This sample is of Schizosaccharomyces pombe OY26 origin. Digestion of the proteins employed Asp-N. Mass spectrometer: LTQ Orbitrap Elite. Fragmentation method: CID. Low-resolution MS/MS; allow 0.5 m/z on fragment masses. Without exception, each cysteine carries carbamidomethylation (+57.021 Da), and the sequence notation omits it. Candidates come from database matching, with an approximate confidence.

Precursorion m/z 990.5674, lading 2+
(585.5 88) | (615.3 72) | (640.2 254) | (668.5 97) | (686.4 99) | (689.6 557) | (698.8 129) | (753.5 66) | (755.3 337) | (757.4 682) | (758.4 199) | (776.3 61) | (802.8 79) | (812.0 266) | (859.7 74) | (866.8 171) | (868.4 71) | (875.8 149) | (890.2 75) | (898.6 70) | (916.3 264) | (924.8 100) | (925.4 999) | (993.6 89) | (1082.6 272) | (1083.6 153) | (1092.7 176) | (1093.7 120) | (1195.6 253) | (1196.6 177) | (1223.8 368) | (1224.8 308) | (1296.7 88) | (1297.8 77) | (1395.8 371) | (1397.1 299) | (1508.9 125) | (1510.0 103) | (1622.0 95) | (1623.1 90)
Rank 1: DEIEKAAPEVLTVLLQVL
Conf.: 99%
Also possible: n/a
Mods: none
Monoisotopic mass: 1979.1191 Da
Error: +0.6 ppm
Explained intensity: 67%
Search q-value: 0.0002
Protein match: Heat shock protein 104 (hsp104, O94641)
Protein positions: 693-710
Organism: Schizosaccharomyces pombe
Order not shown by the fragments: D1-E2, E4-K5, P8-V10, Q16-V17
Peak assignments:
(585.5 88) (y5) | (615.3 72) (b5) | (640.2 254) (none) | (668.5 97) (b6-H2O) | (686.4 99) (b6) | (689.6 557) (none) | (698.8 129) (none) | (753.5 66) (none) | (755.3 337) (b14²⁺) | (757.4 682) (b7) | (758.4 199) (b7 M+1) | (776.3 61) (none) | (802.8 79) (none) | (812.0 266) (y15²⁺) | (859.7 74) (y16-H2O²⁺) | (866.8 171) (none) | (868.4 71) (y16²⁺) | (875.8 149) (none) | (890.2 75) (none) | (898.6 70) (y8) | (916.3 264) (none) | (924.8 100) (none) | (925.4 999) (b17²⁺) | (993.6 89) (none) | (1082.6 272) (b10) | (1083.6 153) (b10 M+1) | (1092.7 176) (none) | (1093.7 120) (none) | (1195.6 253) (b11) | (1196.6 177) (b11 M+1) | (1223.8 368) (y11) | (1224.8 308) (y11 M+1) | (1296.7 88) (b12) | (1297.8 77) (b12 M+1) | (1395.8 371) (b13) | (1397.1 299) (none) | (1508.9 125) (b14) | (1510.0 103) (b14 M+1) | (1622.0 95) (b15) | (1623.1 90) (none)